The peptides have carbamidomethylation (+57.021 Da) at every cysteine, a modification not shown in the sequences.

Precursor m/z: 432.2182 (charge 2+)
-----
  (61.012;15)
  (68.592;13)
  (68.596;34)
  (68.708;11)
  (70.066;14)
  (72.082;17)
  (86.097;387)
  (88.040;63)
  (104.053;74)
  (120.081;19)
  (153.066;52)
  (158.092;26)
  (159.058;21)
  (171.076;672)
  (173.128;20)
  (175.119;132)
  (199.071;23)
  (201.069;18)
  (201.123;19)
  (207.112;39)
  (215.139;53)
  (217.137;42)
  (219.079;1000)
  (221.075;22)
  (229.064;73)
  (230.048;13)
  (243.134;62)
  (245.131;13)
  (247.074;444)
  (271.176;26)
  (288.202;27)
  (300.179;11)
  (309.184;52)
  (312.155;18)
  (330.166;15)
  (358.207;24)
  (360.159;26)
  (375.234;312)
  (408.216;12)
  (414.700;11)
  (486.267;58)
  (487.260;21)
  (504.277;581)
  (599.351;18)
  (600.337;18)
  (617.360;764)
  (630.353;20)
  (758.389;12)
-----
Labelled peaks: 175.119 is y1 +R; 288.202 is y2 +I; 375.234 is y3 +S; 504.277 is y4 +E; 617.360 is y5 +L; 309.184 is y5²⁺; 247.074 is b2 +DM; 360.159 is b3 +L; 158.092 is y1-NH3; 271.176 is y2-NH3; 358.207 is y3-NH3; 486.267 is y4-H2O; 599.351 is y5-H2O; 600.337 is y5-NH3; 300.179 is y5-H2O²⁺; 229.064 is b2-H2O; 88.040 is a1; 219.079 is a2; 173.128 is internal-SI-CO; 201.123 is internal-SI; 215.139 is internal-LE-CO; 217.137 is internal-ML-CO; 243.134 is internal-LE; 245.131 is internal-ML; 312.155 is internal-LES-H2O; 330.166 is internal-LES; 86.097 is immonium L/I; 104.053 is immonium M
Peptide candidates:
1. DMLESIR (99%)
Elemental formula: C35H62N10O13S
Calculated mass: 862.4219 Da
Backbone bonds with an ion: 5 of 6
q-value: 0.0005
Order not shown by the fragments: D1-M2

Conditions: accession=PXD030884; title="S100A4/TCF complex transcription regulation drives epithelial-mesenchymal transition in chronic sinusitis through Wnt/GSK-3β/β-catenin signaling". Sample origin: Homo sapiens. Proteolysis was carried out with trypsin. Fragmentation by HCD; spectra measured on Q Exactive HF.